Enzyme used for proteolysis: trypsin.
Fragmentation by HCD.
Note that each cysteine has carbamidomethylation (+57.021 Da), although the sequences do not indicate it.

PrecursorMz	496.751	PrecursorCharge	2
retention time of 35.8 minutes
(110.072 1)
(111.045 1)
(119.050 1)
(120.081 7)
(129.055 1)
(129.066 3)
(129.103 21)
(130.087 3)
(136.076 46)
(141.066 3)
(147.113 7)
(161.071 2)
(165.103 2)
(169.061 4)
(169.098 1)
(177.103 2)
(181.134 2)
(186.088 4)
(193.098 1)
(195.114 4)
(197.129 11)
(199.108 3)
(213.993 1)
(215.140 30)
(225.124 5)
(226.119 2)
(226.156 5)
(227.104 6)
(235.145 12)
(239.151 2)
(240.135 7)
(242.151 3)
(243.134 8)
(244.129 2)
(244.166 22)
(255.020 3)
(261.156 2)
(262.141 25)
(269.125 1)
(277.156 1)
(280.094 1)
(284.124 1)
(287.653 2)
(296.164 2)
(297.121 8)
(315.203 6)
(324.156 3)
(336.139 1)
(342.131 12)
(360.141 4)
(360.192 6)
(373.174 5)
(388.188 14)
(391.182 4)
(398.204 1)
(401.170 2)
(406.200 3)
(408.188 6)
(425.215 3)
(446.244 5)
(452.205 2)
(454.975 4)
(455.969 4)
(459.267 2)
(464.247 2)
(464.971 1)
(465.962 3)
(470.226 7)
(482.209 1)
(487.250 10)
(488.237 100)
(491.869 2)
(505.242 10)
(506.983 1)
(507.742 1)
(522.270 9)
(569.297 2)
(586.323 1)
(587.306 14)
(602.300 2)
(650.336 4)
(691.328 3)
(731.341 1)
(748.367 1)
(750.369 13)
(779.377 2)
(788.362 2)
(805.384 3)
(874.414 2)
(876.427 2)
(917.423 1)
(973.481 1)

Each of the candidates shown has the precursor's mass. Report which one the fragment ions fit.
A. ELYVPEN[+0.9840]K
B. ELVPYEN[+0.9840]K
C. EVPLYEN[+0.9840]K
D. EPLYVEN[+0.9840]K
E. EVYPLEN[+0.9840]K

Best fit: A
b and y ions matched to peaks: 8 for A, 5 for B, 3 for C, 4 for D and 3 for E.

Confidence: 99%
Explained peaks: 129.103 is y1-H2O; 130.087 is y1-NH3; 136.076 is imm. Y; 147.113 is y1; 197.129 is int VP; 199.108 is int PE-CO; 215.140 is a2; 225.124 is b2-H2O; 227.104 is int PE; 243.134 is b2; 244.129 is y2-H2O; 262.141 is y2; 277.156 is int LY; 342.131 is int PEN[+0.9840]; 360.192 is int YVP; 373.174 is y3-H2O; 388.188 is b3-H2O; 391.182 is y3; 406.200 is b3; 470.226 is y4-H2O; 488.237 is y4; 569.297 is y5-H2O; 587.306 is y5; 750.369 is y6